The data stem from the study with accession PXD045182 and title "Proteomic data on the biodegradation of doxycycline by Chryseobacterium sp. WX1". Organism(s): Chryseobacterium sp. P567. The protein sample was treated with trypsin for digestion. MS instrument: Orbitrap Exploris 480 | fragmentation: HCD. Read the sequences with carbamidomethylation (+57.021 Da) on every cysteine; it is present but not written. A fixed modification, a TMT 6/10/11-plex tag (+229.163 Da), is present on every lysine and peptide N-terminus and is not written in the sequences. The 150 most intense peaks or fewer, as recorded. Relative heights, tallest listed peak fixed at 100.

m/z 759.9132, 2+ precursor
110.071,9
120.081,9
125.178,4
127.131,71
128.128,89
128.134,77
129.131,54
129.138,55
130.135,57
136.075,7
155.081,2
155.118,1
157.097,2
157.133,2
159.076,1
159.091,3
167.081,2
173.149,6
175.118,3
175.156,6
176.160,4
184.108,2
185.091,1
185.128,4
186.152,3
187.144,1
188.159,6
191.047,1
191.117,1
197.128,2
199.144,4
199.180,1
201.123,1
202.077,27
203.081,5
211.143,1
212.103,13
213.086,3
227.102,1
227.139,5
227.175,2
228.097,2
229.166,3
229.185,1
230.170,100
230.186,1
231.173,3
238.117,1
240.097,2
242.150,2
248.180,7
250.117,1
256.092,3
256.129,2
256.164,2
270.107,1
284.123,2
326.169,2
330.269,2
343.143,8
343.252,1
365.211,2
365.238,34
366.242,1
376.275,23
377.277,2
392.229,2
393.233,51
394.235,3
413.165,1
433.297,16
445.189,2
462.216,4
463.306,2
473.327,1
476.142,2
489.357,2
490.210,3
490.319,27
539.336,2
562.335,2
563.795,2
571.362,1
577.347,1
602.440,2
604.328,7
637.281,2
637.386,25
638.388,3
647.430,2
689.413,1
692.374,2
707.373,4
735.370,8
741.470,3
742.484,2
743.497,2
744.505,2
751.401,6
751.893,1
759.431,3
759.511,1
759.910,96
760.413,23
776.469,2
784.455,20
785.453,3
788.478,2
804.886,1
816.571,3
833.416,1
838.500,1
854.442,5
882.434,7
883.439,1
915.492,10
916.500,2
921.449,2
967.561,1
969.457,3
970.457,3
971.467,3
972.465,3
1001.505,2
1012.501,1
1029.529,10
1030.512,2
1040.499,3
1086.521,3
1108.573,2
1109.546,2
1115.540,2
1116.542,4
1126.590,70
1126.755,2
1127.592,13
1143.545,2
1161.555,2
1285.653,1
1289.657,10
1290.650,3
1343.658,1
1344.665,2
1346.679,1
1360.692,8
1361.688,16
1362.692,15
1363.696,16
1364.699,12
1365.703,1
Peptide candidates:
- YPNMFFGGK	0.99
PTMs: only the fixed ones
Elemental formula: C67[13C]8H109N13[15N]2O16S
Calculated mass: 1517.8107 Da
Mass error: +0.8 ppm
Explained intensity: 76%
Bond coverage: 8 of 8
Assigned peaks:
y(1)	376.275
y(2)	433.297
y(3)	490.319
y(4)	637.386
y(5)	784.455
y(6)	915.492
y(7)	1029.529
y(8)	1126.590
y(8)(2+)	563.795
b(1)	393.233
b(3)	604.328
b(4)	735.370
b(5)	882.434
b(7)	1086.521
b(8)	1143.545
a(1)	365.238
a(4)	707.373
a(5)	854.442
parent-17(2+)	751.401
parent(2+)	759.910
PN-28 internal	184.108
PN internal	212.103
PNM internal	343.143
PNMF internal	490.210
PNMFF internal	637.281
F immonium	120.081
Y immonium	136.075
whole tag	230.170
reporter	127.131
reporter	128.128
reporter	128.134
reporter	129.131
reporter	129.138
reporter	130.135
whole tag iso1	231.173
a(1) iso1	366.242
y(1) iso1	377.277
b(1) iso1	394.235
y(4) iso1	638.388
parent(2+) iso1	760.413
y(5) iso1	785.453
b(5) iso1	883.439
y(6) iso1	916.500
y(8) iso1	1127.592